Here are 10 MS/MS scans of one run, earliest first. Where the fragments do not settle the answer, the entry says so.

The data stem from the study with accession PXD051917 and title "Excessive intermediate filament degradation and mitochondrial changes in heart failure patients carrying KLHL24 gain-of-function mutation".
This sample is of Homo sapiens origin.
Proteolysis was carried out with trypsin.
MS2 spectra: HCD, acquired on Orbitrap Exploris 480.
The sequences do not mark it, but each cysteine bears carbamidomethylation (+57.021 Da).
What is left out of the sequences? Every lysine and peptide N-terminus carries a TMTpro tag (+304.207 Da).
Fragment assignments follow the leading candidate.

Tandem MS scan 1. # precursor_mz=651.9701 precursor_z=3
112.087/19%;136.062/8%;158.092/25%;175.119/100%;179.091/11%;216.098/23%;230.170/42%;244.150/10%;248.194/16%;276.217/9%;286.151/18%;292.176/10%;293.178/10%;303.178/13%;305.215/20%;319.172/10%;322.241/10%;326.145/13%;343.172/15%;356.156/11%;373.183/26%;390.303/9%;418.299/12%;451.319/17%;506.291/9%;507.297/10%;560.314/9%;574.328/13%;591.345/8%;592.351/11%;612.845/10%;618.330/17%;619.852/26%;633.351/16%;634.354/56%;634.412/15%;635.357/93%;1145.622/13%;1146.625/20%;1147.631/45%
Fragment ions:
- immonium R-NH3, 112.087
- y1-NH3, 158.092
- y1, 175.119
- cleaved tag, 305.215
- y3-H2O, 373.183
Best match: QAQAQESEEEEESR
Match probability: 60%
Precursor neutral mass: 1952.888 Da

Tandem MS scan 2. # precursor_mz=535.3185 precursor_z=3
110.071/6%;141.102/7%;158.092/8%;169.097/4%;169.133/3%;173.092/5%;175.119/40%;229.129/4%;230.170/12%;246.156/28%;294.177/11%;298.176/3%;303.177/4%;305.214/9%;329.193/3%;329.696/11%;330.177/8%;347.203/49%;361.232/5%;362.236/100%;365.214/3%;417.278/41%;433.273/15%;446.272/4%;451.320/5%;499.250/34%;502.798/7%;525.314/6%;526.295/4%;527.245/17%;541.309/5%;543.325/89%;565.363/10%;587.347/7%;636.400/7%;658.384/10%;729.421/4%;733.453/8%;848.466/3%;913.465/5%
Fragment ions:
- cleaved tag, 305.214
- b1, 433.273
- y1, 451.320
- y3, 565.363
- b3, 587.347
- y4, 636.400
- b4, 658.384
- b5, 729.421
- y5, 733.453
Best match: QPGAAAAPAGGK
Match probability: 90%
PTMs: only the fixed ones
Backbone bonds with an ion: 8 of 11
From protein: SWI/SNF-related matrix-associated actin-dependent regulator of chromatin subfamily E member 1-related (HMG20B, Q9P0W2)
Precursor neutral mass: 1602.934 Da

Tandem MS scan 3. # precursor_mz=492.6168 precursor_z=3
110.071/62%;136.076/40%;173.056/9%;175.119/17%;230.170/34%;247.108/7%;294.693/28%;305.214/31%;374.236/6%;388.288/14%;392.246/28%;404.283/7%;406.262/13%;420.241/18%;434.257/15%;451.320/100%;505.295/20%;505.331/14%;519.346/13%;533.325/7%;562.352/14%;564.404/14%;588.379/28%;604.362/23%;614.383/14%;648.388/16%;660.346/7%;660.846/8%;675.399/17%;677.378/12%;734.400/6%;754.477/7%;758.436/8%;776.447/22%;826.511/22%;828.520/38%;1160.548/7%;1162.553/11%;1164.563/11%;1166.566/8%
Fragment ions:
- immonium Y, 136.076
- cleaved tag, 305.214
- b1, 392.246
- y1, 451.320
- b2, 505.331
- b3, 562.352
- y2, 614.383
- b4, 677.378
- b5, 734.400
Best match: SIGDGQYK
Match probability: 99%
PTMs: only the fixed ones
Backbone bonds with an ion: 7 of 7
From protein: Integrin-linked kinase-associated serine/threonine phosphatase 2C (ILKAP, Q9H0C8)
Precursor neutral mass: 1474.829 Da

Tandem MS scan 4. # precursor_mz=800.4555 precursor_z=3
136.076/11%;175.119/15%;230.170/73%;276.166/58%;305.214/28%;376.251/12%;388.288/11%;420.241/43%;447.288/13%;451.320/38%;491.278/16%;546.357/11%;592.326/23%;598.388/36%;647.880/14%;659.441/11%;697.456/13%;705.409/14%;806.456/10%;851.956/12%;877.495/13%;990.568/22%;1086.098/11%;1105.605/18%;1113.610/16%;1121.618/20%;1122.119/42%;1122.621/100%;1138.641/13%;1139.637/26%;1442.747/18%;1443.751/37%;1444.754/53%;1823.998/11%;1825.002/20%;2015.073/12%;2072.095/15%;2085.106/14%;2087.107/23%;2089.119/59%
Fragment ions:
- cleaved tag, 305.214
- b1, 420.241
- y1, 451.320
- b2, 491.278
- b3, 592.326
- y2, 598.388
- y8++, 647.880
- y3, 697.456
- b4, 705.409
- b5, 806.456
- b13++, 851.956
- b6, 877.495
- b8, 1105.605
- y7-NH3, 1121.618
Best match: DATLTALDRGQQQVFK
Match probability: 99%
PTMs: only the fixed ones
Backbone bonds with an ion: 10 of 15
From protein: Trifunctional enzyme subunit alpha, mitochondrial (HADHA, P40939)
Precursor neutral mass: 2398.345 Da

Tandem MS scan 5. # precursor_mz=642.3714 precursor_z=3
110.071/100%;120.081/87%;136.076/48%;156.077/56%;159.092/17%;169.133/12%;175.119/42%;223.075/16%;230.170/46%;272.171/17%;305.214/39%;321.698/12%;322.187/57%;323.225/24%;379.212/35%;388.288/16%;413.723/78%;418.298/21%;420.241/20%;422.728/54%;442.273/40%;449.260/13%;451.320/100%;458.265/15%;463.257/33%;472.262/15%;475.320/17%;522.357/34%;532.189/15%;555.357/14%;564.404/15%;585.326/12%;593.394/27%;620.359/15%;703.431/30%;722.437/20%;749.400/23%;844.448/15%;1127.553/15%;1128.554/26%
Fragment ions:
- immonium H, 110.071
- immonium F, 120.081
- cleaved tag, 305.214
- b3++, 321.698
- b4++, 379.212
- b5-H2O++, 413.723
- b5++, 422.728
- b1, 442.273
- y1, 451.320
- b6-H2O++, 463.257
- b6++, 472.262
- y2, 522.357
- b2, 555.357
- y3, 593.394
- y4, 722.437
- b5, 844.448
Best match: HISDSVFLEAAK
Match probability: 99%
PTMs: only the fixed ones
Backbone bonds with an ion: 10 of 11
From protein: NAD-dependent malic enzyme, mitochondrial (ME2, P23368)
Precursor neutral mass: 1924.092 Da

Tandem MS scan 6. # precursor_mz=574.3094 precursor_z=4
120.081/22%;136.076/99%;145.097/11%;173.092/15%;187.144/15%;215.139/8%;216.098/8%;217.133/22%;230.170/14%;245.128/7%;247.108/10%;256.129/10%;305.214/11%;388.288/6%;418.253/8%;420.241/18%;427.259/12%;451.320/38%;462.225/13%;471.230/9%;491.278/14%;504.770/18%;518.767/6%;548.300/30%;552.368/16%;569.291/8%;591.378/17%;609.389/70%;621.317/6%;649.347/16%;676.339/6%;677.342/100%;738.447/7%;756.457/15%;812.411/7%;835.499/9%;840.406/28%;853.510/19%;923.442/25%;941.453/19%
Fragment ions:
- immonium F, 120.081
- immonium Y, 136.076
- internal TA-CO, 145.097
- internal TA, 173.092
- internal TI-CO, 187.144
- internal TI, 215.139
- internal TN, 216.098
- internal PF-CO, 217.133
- internal PF, 245.128
- cleaved tag, 305.214
- y5-H2O++, 418.253
- b1, 420.241
- y5++, 427.259
- y1, 451.320
- b2, 491.278
- b3, 548.300
- y2, 552.368
- y3-H2O, 591.378
- y3, 609.389
- a4, 649.347
- b4, 677.342
- y4-H2O, 738.447
- y4, 756.457
- a5, 812.411
- y5-H2O, 835.499
- b5, 840.406
- y5, 853.510
- b6-H2O, 923.442
- b6, 941.453
Best match: DAGEYTITATNPFGTK
Match probability: 99%
PTMs: only the fixed ones
Backbone bonds with an ion: 11 of 15
From protein: Titin (TTN, Q8WZ42)
Precursor neutral mass: 2293.208 Da

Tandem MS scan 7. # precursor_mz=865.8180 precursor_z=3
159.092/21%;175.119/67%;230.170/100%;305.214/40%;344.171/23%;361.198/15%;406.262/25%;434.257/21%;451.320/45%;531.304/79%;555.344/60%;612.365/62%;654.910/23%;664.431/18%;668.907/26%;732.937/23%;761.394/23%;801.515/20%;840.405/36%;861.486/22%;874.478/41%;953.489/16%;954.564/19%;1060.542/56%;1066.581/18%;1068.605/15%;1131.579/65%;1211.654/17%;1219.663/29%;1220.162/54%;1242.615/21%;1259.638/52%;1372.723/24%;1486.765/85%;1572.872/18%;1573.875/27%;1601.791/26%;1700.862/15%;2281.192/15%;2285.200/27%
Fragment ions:
- immonium W, 159.092
- y1, 175.119
- cleaved tag, 305.214
- y2-NH3, 344.171
- y2, 361.198
- b1, 406.262
- y4, 531.304
- b5++, 555.344
- b6++, 612.365
- b7++, 668.907
- b8++, 732.937
- y6, 761.394
- b11++, 861.486
- y7, 874.478
- y9, 1060.542
- y10, 1131.579
- y11-NH3, 1242.615
- y11, 1259.638
- y12, 1372.723
- y13, 1486.765
- y14, 1601.791
- y15, 1700.862
Best match: TGKVDNIQAGELTEGIWR
Match probability: 99%
PTMs: only the fixed ones
Backbone bonds with an ion: 13 of 17
From protein: FACT complex subunit SSRP1 (SSRP1, Q08945)
Precursor neutral mass: 2594.432 Da

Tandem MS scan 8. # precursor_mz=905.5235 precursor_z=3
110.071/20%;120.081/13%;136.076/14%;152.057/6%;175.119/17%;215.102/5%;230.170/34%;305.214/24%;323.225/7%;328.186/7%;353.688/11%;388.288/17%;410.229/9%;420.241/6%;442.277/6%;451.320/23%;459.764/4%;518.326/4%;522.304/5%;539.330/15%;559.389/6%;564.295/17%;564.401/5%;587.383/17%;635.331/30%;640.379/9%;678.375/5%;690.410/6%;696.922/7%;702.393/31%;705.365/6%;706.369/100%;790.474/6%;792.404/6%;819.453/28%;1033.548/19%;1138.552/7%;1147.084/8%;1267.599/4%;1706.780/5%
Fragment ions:
- cleaved tag, 305.214
- b1, 420.241
- y1, 451.320
- y2, 564.401
- b6++, 640.379
- b7++, 696.922
Best match: DLKAENLLLDGDMNIK
Match probability: 90%
PTMs: only the fixed ones
Backbone bonds with an ion: 5 of 15
From protein: Serine/threonine-protein kinase MARK1 (MARK1, Q9P0L2)
Precursor neutral mass: 2713.549 Da

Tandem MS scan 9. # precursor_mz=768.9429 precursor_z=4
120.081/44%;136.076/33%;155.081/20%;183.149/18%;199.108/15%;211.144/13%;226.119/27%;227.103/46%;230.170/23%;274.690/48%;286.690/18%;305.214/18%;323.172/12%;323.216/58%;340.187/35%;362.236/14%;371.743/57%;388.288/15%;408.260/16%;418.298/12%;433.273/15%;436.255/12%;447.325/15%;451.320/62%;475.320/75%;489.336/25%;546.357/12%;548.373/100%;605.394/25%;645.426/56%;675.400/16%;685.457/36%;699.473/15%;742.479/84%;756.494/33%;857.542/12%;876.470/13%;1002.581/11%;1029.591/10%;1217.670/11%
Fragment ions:
- internal PG, 155.081
- internal IP-CO, 183.149
- internal PE-CO, 199.108
- internal IP, 211.144
- internal PGA, 226.119
- internal PE, 227.103
- y2++, 274.690
- cleaved tag, 305.214
- internal PGAP, 323.172
- y3++, 323.216
- internal PEL, 340.187
- b1, 362.236
- y4++, 371.743
- internal PGAPL, 436.255
- a2, 447.325
- y1, 451.320
- b2, 475.320
- y2, 548.373
- y3, 645.426
- b4, 685.457
- y4, 742.479
- b5, 756.494
- b6, 857.542
- b8, 1029.591
- b10, 1217.670
Best match: GIPLATGDTSPEPELLPGAPLPPPK
Match probability: 90%
PTMs: only the fixed ones
Backbone bonds with an ion: 11 of 24
From protein: Eukaryotic translation initiation factor 3 subunit G (EIF3G, O75821)
Precursor neutral mass: 3071.742 Da

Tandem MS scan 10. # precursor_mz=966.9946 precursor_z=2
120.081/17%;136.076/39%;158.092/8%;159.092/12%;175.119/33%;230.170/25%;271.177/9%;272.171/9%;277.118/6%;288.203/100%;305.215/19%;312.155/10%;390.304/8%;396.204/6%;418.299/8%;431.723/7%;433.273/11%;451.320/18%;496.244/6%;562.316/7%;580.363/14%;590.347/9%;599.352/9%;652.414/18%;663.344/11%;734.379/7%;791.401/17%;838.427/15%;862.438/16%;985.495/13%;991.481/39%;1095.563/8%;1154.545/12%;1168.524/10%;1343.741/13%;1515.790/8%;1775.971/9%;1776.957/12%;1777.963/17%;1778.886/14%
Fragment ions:
- immonium F, 120.081
- immonium Y, 136.076
- y1-NH3, 158.092
- immonium W, 159.092
- y1, 175.119
- y2-NH3, 271.177
- internal EF, 277.118
- y2, 288.203
- cleaved tag, 305.215
- internal PVD, 312.155
- b1, 433.273
- b2, 562.316
- y5, 599.352
- b4, 838.427
- b5, 985.495
- y8, 1095.563
- b6-NH3, 1154.545
Best match: QEFEFWYPVDLR
Match probability: 99%
PTMs: only the fixed ones
Backbone bonds with an ion: 7 of 11
From protein: Leucine--tRNA ligase, cytoplasmic (LARS1, Q9P2J5)
Precursor neutral mass: 1931.975 Da